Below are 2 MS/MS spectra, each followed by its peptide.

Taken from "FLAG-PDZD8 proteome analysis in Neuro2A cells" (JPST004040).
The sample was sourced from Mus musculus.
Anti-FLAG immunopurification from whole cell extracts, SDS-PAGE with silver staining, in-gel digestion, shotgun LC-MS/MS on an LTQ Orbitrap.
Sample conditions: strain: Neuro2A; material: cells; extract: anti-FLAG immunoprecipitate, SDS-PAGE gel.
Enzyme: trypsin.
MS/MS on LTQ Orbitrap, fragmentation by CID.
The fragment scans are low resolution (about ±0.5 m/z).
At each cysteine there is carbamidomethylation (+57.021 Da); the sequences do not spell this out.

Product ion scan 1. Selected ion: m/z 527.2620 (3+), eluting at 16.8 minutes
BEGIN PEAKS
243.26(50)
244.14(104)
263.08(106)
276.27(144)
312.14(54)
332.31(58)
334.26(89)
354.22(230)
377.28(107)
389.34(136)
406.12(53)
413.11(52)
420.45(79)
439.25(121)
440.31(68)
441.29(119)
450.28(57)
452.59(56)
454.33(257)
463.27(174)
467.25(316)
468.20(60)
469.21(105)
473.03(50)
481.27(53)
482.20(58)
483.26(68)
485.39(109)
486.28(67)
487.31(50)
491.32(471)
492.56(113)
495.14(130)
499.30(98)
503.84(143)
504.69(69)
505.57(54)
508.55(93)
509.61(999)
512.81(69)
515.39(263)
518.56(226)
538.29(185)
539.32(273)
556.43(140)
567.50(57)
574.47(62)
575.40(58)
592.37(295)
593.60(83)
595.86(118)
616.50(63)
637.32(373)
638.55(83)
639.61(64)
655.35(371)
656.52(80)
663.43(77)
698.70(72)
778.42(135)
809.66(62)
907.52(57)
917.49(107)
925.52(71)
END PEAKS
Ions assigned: y(2) +TR (276.27); y(3) +T (377.28); y(4) +N (491.32); y(5) +T (592.37); y(6) +A (663.43); y(6)(2+) (332.31); y(7) +D (778.42); y(8) +F (925.52); y(8)(2+) (463.27); y(9)(2+) +V (512.81); b(3) +EGG (244.14); b(5) +QI (485.39); b(6) +A (556.43); b(7) +V (655.35); b(9) +FD (917.49); b(10)(2+) +A (495.14); y(8)-18 (907.52); y(8)-18(2+) (454.33); y(9)-18(2+) (503.84); y(11)-18(2+) (595.86); b(4)-18 (354.22); b(5)-18 (467.25); b(6)-18 (538.29); b(9)-18(2+) (450.28); b(6)-17 or y(10)-18(2+) (539.32); b(7)+i (656.52)
Candidate: EGGQIAVFDATNTTR
Match confidence: high
Runners-up: -
Formula: C66H106N20O25
Theoretical neutral mass: 1578.7638 Da
Cleavages seen: 10 of 14

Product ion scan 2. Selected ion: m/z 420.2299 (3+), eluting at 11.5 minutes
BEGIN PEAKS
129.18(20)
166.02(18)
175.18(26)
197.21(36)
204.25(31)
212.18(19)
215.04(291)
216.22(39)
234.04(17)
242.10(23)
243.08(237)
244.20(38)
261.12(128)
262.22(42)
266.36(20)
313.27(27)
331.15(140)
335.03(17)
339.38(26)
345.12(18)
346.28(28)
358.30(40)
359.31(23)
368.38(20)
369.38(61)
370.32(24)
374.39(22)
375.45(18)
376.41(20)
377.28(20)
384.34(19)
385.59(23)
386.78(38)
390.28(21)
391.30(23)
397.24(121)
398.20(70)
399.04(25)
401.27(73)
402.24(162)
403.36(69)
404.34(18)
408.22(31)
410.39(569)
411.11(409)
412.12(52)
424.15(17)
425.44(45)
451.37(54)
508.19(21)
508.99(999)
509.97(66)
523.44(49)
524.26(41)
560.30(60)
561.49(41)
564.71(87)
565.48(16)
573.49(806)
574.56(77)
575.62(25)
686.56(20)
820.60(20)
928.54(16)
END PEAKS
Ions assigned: y(1) +R (175.18); y(2) +R (331.15); y(6)(2+) (386.78); y(7)(2+) +E (451.37); y(8)(2+) +D (508.99); y(9)(2+) +E (573.49); b(2) +IE (243.08); b(3) +D (358.30); y(2)-18 (313.27); a(2) or y(5)-17(3+) (215.04); y(9)-18(2+) or y(9)-17(2+) (564.71)
Candidate: IEDELKAERR
Match confidence: fairly high
Runners-up: -
Formula: C52H91N17O19
Theoretical neutral mass: 1257.6677 Da
Cleavages seen: 6 of 9